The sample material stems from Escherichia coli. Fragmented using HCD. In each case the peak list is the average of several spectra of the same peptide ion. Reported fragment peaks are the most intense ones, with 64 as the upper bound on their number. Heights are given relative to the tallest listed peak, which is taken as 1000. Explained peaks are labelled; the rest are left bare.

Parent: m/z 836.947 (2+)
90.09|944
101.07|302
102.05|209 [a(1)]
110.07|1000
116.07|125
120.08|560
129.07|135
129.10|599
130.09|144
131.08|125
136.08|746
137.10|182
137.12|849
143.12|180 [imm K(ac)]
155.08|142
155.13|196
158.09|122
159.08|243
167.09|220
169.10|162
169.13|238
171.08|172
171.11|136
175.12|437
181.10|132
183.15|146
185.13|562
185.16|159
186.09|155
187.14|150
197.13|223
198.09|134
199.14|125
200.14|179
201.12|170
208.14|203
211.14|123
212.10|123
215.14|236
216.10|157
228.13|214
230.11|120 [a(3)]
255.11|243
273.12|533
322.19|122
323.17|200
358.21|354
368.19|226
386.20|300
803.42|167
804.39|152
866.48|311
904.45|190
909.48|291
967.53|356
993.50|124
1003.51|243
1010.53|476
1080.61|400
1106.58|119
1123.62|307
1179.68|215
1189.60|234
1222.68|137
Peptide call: [Acetyl]-SAGGIVLTGSAAAK[Acetyl]STR[Acetyl]
Confidence in the match: uncertain, 60%
Lower-ranked matches: other (uncertain, 40%)